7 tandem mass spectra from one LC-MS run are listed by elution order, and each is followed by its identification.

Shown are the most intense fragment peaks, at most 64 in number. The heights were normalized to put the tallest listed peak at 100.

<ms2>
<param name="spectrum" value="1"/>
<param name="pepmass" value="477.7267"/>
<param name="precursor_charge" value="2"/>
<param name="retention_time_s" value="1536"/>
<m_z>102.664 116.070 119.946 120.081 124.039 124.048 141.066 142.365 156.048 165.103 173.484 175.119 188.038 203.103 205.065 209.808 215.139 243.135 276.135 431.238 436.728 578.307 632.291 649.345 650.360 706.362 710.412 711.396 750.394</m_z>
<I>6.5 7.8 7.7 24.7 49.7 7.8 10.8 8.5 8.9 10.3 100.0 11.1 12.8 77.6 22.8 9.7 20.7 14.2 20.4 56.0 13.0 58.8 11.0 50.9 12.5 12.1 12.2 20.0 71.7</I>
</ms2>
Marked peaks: y(1) at 175.119 | y(4) at 431.238 | y(5) at 578.307 | y(6) at 649.345 | y(7) at 750.394 | b(2) at 205.065 | b(2)-CH4SO at 141.066 | int AFG at 276.135 | Imm-F at 120.081
Leading candidate: GM[+15.9949]TAFGAQR
Confidence: confident, 99%
Other possibilities: n/a
Intensity explained: 44%
Observed mass: 953.439 Da

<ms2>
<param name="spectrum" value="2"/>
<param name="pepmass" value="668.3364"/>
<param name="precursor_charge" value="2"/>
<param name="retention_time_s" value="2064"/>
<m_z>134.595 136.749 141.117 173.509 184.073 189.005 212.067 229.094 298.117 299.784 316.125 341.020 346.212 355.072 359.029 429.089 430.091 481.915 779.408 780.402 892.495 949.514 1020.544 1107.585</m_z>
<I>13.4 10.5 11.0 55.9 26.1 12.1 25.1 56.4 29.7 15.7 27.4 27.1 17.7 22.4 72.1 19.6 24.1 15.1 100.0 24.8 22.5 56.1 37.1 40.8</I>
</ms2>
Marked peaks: y(4) at 346.212 | y(8) at 779.408 | y(9) at 892.495 | y(10) at 949.514 | y(11) at 1020.544 | y(12) at 1107.585 | b(2) at 229.094 | b(3) at 316.125 | b(2)-NH3 at 212.067 | b(3)-H2O at 298.117
Leading candidate: NNSAGLGFTQGAAK
Confidence: fairly confident, 90%
Other possibilities: n/a
Intensity explained: 54%
Observed mass: 1334.658 Da

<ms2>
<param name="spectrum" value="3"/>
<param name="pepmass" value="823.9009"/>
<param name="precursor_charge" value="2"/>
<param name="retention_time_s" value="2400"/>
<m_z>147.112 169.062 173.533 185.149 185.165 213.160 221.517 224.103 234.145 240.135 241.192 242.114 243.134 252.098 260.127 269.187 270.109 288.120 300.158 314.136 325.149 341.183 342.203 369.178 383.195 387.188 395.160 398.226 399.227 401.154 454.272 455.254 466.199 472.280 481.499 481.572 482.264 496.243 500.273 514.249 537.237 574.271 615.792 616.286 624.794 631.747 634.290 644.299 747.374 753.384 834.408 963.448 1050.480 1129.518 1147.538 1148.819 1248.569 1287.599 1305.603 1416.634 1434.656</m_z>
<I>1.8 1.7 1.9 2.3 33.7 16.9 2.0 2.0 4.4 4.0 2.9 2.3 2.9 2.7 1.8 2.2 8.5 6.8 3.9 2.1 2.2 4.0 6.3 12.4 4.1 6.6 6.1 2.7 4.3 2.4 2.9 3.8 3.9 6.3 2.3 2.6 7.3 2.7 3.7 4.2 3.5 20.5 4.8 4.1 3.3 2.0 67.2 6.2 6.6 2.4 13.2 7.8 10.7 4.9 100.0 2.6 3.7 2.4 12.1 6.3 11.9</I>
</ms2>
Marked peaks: y(1) at 147.112 | y(2) at 234.145 | y(3) at 395.160 | y(4) at 466.199 | y(5) at 537.237 | y(6) at 634.290 | y(7) at 747.374 | y(8) at 834.408 | y(9) at 963.448 | y(10) at 1050.480 | y(11) at 1147.538 | y(11)^2 at 574.271 | y(12) at 1248.569 | y(12)^2 at 624.794 | y(13) at 1305.603 | y(14) at 1434.656 | b(2) at 213.160 | b(3) at 342.203 | b(4) at 399.227 | b(5) at 500.273 | y(11)-H2O at 1129.518 | y(12)-H2O^2 at 615.792 | y(13)-H2O at 1287.599 | y(13)-H2O^2 at 644.299 | y(14)-H2O at 1416.634 | b(5)-H2O at 482.264 | a(2) at 185.165 | a(5) at 472.280 | int PAA at 240.135 | int IE at 243.134 | int EGT-H2O at 270.109 | int EGT at 288.120 | int IEG at 300.158 | int PSE at 314.136 | int PSESL at 514.249
Leading candidate: VIEGTPSESLPAAC[+58.0055]SK
Confidence: confident, 99%
Other possibilities: n/a
Intensity explained: 83%
Observed mass: 1645.787 Da

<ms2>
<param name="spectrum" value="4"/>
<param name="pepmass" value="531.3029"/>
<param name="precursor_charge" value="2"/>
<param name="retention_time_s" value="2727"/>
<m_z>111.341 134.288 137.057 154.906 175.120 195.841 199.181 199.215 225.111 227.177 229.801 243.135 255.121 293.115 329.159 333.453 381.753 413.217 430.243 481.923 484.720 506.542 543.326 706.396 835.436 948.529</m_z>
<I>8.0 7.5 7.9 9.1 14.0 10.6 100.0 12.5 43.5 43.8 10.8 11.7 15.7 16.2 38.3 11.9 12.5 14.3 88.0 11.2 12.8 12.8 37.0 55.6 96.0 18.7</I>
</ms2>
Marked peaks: y(1) at 175.120 | y(4) at 430.243 | y(5) at 543.326 | y(6) at 706.396 | y(7) at 835.436 | y(8) at 948.529 | b(2) at 227.177 | y(4)-NH3 at 413.217 | a(2) at 199.181 | int LE at 243.135 | int EY at 293.115
Leading candidate: LLEYIPSAR
Confidence: confident, 99%
Other possibilities: n/a
Intensity explained: 69%
Observed mass: 1060.591 Da

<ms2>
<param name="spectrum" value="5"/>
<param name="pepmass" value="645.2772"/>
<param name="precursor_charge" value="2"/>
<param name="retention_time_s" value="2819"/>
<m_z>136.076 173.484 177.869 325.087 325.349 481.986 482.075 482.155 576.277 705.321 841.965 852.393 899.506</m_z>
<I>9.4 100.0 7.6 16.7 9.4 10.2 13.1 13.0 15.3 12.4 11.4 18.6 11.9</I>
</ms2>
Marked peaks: y(6) at 576.277 | y(7) at 705.321 | y(8) at 852.393 | b(2) at 325.087 | Imm-Y at 136.076
Leading candidate: YC[+58.0055]IFEGEASGR
Confidence: fairly confident, 90%
Other possibilities: n/a
Intensity explained: 29%
Observed mass: 1288.540 Da

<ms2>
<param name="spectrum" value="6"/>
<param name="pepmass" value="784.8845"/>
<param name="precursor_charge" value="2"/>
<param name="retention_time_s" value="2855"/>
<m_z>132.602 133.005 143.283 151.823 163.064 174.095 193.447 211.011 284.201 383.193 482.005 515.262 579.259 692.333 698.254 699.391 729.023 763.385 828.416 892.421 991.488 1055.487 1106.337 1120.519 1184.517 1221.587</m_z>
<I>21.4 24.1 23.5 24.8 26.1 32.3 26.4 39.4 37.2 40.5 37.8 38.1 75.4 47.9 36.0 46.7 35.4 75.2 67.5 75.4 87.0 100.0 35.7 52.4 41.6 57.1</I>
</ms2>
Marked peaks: y(4) at 579.259 | y(5) at 692.333 | y(6) at 763.385 | y(7) at 892.421 | y(8) at 1055.487 | y(9) at 1184.517 | b(3) at 284.201 | y(4)-CH4SO at 515.262 | y(8)-CH4SO at 991.488 | y(10)-CH4SO at 1221.587
Leading candidate: LGLTEYEAIQEM[+15.9949]R
Confidence: confident, 99%
Other possibilities: n/a
Intensity explained: 53%
Observed mass: 1567.754 Da

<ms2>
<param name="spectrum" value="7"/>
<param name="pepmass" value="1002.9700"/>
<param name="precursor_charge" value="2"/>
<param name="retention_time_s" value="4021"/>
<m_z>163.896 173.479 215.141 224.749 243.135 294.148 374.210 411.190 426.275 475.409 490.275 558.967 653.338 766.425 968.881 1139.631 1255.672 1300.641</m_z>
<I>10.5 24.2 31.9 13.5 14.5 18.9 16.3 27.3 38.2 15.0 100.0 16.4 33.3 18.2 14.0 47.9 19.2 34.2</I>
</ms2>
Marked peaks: y(2) at 294.148 | y(4) at 490.275 | y(5) at 653.338 | y(6) at 766.425 | y(9) at 1139.631 | y(10) at 1300.641 | b(2) at 243.135 | y(4)-CH4SO at 426.275 | b(4)-H2O at 411.190 | a(2) at 215.141 | int PYL at 374.210
Leading candidate: ELADFEC[+58.0055]PYLLYPVM[+15.9949]K
Confidence: fairly confident, 90%
Other possibilities: n/a
Intensity explained: 77%
Observed mass: 2003.925 Da

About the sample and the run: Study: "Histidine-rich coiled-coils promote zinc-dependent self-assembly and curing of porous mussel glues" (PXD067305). The biological source of the sample is Mytilus edulis. Digestion of the proteins employed trypsin. The instrument in this experiment was Orbitrap Fusion.